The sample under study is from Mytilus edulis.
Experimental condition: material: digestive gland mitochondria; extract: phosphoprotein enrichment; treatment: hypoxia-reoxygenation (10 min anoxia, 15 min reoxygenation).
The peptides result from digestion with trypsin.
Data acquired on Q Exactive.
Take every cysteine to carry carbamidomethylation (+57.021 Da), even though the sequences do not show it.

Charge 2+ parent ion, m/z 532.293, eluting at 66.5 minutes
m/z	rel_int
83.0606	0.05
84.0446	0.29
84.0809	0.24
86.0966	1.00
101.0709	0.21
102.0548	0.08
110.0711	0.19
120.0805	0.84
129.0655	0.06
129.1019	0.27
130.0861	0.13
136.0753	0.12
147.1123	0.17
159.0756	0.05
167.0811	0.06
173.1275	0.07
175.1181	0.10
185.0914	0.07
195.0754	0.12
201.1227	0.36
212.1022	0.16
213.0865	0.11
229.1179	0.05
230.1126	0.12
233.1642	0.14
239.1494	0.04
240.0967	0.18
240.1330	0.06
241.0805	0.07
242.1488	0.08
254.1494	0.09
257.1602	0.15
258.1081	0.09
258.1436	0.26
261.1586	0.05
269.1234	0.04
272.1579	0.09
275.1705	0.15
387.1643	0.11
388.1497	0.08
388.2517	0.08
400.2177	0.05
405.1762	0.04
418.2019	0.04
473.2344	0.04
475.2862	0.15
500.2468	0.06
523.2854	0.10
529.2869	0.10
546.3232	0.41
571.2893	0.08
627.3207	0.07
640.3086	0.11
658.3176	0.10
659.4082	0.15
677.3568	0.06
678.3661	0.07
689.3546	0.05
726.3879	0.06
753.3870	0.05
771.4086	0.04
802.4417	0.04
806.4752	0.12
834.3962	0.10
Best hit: QEFIASLQK
Confidence in the match: very high
Close rivals: none
Molecular formula: C48H78N12O15
Calculated mass: 1062.5710 Da
Intensity explained: 77%
Bonds covered: 7 of 8
Protein match: Synembryn-A (MEDL_45768, A0A8S3TNJ0)
Protein positions: 45-53
Measured neutral mass: 1062.571 Da
Fragment ions:
y1+	147.1123
y2+	275.1705
y3+	388.2517
y4+	475.2862
y5+	546.3232
y6+	659.4082
y7+	806.4752
b2+	258.1081
b3+	405.1762
y1-H2O+	129.1019
y1-NH3+	130.0861
y2-H2O+	257.1602
y2-NH3+	258.1436
b2-H2O+	240.0967
b2-NH3+	241.0805
b3-H2O+	387.1643
b3-NH3+	388.1497
b4-H2O+	500.2468
b5-H2O+	571.2893
b6-H2O+	658.3176
b7-H2O+	771.4086
a1+	101.0709
a2+	230.1126
prec-H2O++	523.2854
internal AS	159.0756
internal SL-CO	173.1275
internal SL	201.1227
internal FI-CO	233.1642
internal LQ	242.1488
internal IAS-H2O	254.1494
internal FI	261.1586
internal IAS	272.1579
internal ASLQ	400.2177
imm E-H2O	84.0446
imm K-NH3	84.0809
imm L/I	86.0966
imm E	102.0548
imm F	120.0805